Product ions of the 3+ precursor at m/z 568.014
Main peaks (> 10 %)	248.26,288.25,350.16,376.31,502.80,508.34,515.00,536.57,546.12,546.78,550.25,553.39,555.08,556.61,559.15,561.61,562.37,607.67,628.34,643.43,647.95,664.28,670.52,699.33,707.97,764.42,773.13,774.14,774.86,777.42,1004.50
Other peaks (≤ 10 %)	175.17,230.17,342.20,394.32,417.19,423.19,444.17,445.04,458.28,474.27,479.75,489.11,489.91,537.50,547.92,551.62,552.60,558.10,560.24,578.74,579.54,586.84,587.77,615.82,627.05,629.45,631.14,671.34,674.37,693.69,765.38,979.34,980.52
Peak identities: y1 (175.17) | y2 (288.25) | y3 (417.19) | y4 (546.12) | y5 (674.37) | b5^2 (515.00) | b6^2 (578.74) | b7^2 (643.43) | b8^2 (707.97) | b9^2 (764.42) | y6^2 or b3^2 (394.32) | y7^2 or b4^2 (458.28) | parent-18^3 (562.37)
Candidate: (tmt)-K(tmt)VTQLQEELR (almost certain)
Modifications: a TMT 6/10/11-plex tag on the N-terminus and a TMT 6/10/11-plex tag on K1
Chemical formula: C69[13C]8H134N18[15N]2O22
Calculated mass: 1701.0191 Da
Matched intensity: 30%
Measured neutral mass: 1701.020 Da
Order not fixed by the main ion series: K1-L5

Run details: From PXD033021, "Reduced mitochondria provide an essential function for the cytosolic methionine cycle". Source species: Paratrimastix pyriformis. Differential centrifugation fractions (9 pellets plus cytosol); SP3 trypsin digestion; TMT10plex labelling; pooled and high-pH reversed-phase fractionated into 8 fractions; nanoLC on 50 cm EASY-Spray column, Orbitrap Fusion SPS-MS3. Conditions of this sample: material: cells; tmt channels: differential centrifugation subcellular fractions (LOPIT). Digest: trypsin. Data were collected with CID fragmentation on Orbitrap Fusion. MS2 resolution: low (0.5 m/z tolerance).